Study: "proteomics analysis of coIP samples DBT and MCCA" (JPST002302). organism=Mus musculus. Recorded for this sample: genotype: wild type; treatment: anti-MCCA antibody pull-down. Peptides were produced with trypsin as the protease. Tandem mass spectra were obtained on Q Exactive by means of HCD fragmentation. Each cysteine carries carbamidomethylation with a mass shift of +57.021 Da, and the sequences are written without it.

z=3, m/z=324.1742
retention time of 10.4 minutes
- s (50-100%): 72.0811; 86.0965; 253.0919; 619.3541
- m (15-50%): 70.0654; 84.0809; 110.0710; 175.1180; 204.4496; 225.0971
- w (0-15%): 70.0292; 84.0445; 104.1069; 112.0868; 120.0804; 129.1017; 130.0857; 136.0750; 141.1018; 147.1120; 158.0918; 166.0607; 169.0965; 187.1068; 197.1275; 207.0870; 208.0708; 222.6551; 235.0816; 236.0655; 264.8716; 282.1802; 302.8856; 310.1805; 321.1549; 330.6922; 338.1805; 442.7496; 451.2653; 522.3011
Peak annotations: {"immonium P": 70.0654, "immonium V": 72.0811, "immonium L/I": 86.0965, "immonium H": 110.0710, "immonium R-NH3": 112.0868, "immonium Y": 136.0750, "internal PA-CO": 141.1018, "y1-NH3": 158.0918, "internal PA": 169.0965, "y1": 175.1180, "a2": 187.1068, "internal DH-CO": 225.0971, "internal DH": 253.0919, "internal PAL": 282.1802, "y5++": 310.1805, "y2-NH3": 321.1549, "y2": 338.1805, "y3": 451.2653, "y4": 522.3011, "y5": 619.3541}
First choice: VDHPALYR, very high
Theoretical neutral mass: 969.5032 Da; Precursor error: -2.5 ppm; Cleavages seen: 5 of 7; Protein: Mitochondrial tRNA-specific 2-thiouridylase 1 (Trmu, Q9DAT5); Protein positions: 295-302; Organism: Mus musculus; Order taken from the database: V1-H3